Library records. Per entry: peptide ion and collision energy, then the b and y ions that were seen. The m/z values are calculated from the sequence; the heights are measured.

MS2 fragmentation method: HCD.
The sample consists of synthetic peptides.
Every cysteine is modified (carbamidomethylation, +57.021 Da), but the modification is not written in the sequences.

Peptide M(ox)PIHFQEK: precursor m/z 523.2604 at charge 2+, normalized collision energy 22
147.11	34	y1+
245.10	35	b2+
276.16	8	y2+
344.67	7	y5++
358.18	50	b3+
401.22	60	y6++
449.74	12	y7++
495.24	23	b4+
551.28	50	y4+
688.34	100	y5+
770.37	22	b6+
801.43	49	y6+
898.48	46	y7+
899.41	40	b7+

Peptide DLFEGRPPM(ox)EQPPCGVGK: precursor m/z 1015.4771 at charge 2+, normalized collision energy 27
204.13	20	y2+
360.22	7	y4+
617.31	5	y6+
714.36	100	y7+
718.35	45	b6+
763.37	22	y14++
842.42	5	y8+
901.42	7	y16++
913.91	6	b16++
957.96	27	y17++
1188.54	9	b10+
1312.60	19	y12+
1316.59	71	b11+

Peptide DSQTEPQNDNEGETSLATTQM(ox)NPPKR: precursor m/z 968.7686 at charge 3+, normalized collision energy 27
175.12	3	y1+
331.12	3	b3+
432.17	10	b4+
497.32	6	y4+
544.78	2	y9++
561.22	7	b5+
611.36	3	y5+
823.91	2	y15++
886.46	2	y7+
945.45	4	y17++
1002.97	2	y18++
1059.99	9	y19++
1088.55	3	y9+
1159.59	2	y10+
1172.55	100	y21++
1237.07	4	y22++
1287.59	5	y23++

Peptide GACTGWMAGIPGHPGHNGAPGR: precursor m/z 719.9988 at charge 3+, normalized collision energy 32
129.07	4	b2+
175.12	3	y1+
232.14	1	y2+
289.10	9	b3+
329.19	8	y3+
354.68	2	y7++
383.19	1	y8++
390.14	1	b4+
400.23	1	y4+
431.72	13	y9++
447.17	2	b5+
457.25	5	y5+
500.25	9	y10++
528.76	3	y11++
571.29	7	y6+
577.28	100	y12++
633.24	4	b6+
633.83	5	y13++
662.34	13	y14++
697.31	1	b14++
697.86	26	y15++
708.35	4	y7+
763.38	17	y16++
765.38	6	y8+
835.32	1	b8+
851.37	1	b17++
856.42	4	y17++
862.43	68	y9+
884.93	7	y18++
935.45	4	y19++
999.49	3	y10+
1015.47	1	y20++
1056.51	5	y11+
1153.56	42	y12+
1266.65	1	y13+
1323.67	2	y14+
1394.70	2	y15+
1525.74	1	y16+

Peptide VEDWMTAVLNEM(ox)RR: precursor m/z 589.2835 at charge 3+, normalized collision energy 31
175.12	6	y1+
229.12	28	b2+
344.15	14	b3+
467.25	1	y7++
502.77	5	y8++
530.22	2	b4+
553.29	24	y9++
618.81	36	y10++
711.85	44	y11++
769.37	100	y12++
833.89	47	y13++

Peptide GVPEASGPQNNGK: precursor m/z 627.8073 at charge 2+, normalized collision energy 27
147.11	1	y1+
157.10	1	b2+
204.13	1	y2+
254.15	1	b3+
318.18	1	y3+
357.68	1	y7++
383.19	1	b4+
401.20	1	y8++
432.22	1	y4+
436.71	1	y9++
454.23	1	b5+
501.24	1	y10++
541.26	5	b6+
549.76	100	y11++
560.28	1	y5+
598.28	1	b7+
599.30	1	y12++
657.33	2	y6+
714.35	4	y7+
801.38	5	y8+
823.39	1	b9+
872.42	6	y9+
1001.46	2	y10+
1051.48	1	b11+
1098.52	3	y11+

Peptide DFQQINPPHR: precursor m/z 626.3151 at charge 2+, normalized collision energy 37
175.12	28	y1+
263.10	19	b2+
312.18	5	y2+
391.16	18	b3+
409.23	15	y3+
506.28	100	y4+
519.22	11	b4+
620.33	55	y5+
632.30	3	b5+
733.41	44	y6+
861.47	36	y7+
989.53	12	y8+

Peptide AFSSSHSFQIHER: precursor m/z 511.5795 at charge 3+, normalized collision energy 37
175.12	34	y1+
219.11	19	b2+
221.11	8	y3++
304.16	15	y2+
441.22	32	y3+
458.74	4	y7++
527.26	27	y8++
554.30	21	y4+
570.78	9	y9++
614.30	12	y10++
657.81	18	y11++
682.36	25	y5+
731.35	3	y12++
829.43	43	y6+
916.46	100	y7+
1053.52	11	y8+
1140.55	3	y9+

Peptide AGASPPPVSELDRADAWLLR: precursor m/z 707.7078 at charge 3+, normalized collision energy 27
129.07	5	b2+
175.12	2	y1+
200.10	10	b3+
287.14	14	b4+
384.19	4	b5+
481.24	1	b6+
500.79	1	y8++
614.84	1	y10++
658.40	4	y5+
679.36	1	y11++
722.88	1	y12++
772.41	1	y13++
773.43	1	y6+
820.94	17	y14++
844.47	1	y7+
869.47	54	y15++
917.99	100	y16++
961.51	14	y17++
997.03	2	y18++
1000.57	1	y8+
1025.54	2	y19++

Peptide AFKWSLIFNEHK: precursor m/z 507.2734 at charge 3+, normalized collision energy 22
147.11	5	y1+
219.11	10	b2+
264.13	2	y4++
284.17	7	y2+
310.66	1	b5++
337.67	31	y5++
347.21	3	b3+
367.21	9	b6++
394.21	24	y6++
413.21	3	y3+
423.75	7	b7++
450.75	3	y7++
494.27	6	y8++
497.28	4	b8++
527.26	29	y4+
533.29	2	b4+
554.30	1	b9++
587.31	29	y9++
618.82	1	b10++
620.32	10	b5+
651.35	65	y10++
674.33	100	y5+
687.35	5	b11++
724.89	9	y11++
733.40	60	b6+
787.41	19	y6+
846.49	14	b7+
900.49	1	y7+
987.53	1	y8+
1173.61	1	y9+
1236.64	1	b10+

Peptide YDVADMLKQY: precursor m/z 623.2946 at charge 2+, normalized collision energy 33
182.08	31	y1+
279.10	100	b2+
310.14	12	y2+
378.17	20	b3+
438.23	34	y3+
449.20	2	b4+
484.25	1	y8++
551.32	10	y4+
564.23	5	b5+
682.36	7	y5+
695.27	3	b6+
797.39	12	y6+
808.35	2	b7+
868.42	16	y7+
967.49	6	y8+
1082.52	4	y9+

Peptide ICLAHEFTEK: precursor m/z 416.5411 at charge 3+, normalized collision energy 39
147.11	100	y1+
274.12	67	b2+
276.16	39	y2+
298.15	1	b5++
377.20	51	y3+
387.21	9	b3+
395.69	52	y6++
431.21	17	y7++
436.21	4	b7++
458.24	2	b4+
487.75	2	y8++
524.27	51	y4+
653.31	50	y5+
724.34	2	b6+
790.37	28	y6+
861.41	25	y7+

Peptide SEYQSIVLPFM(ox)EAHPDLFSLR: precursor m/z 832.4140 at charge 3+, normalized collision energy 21
175.12	1	y1+
217.08	10	b2+
375.24	1	y3+
380.15	10	b3+
508.20	12	b4+
595.24	11	b5+
635.39	1	y5+
666.32	1	y11++
708.32	13	b6+
739.86	2	y12++
788.38	71	y13++
807.39	11	b7+
844.93	51	y14++
847.47	3	y7+
894.46	100	y15++
920.47	6	b8+
951.00	23	y16++
984.53	1	y8+
994.52	42	y17++
1055.56	1	y9+
1058.55	8	y18++
1140.08	4	y19++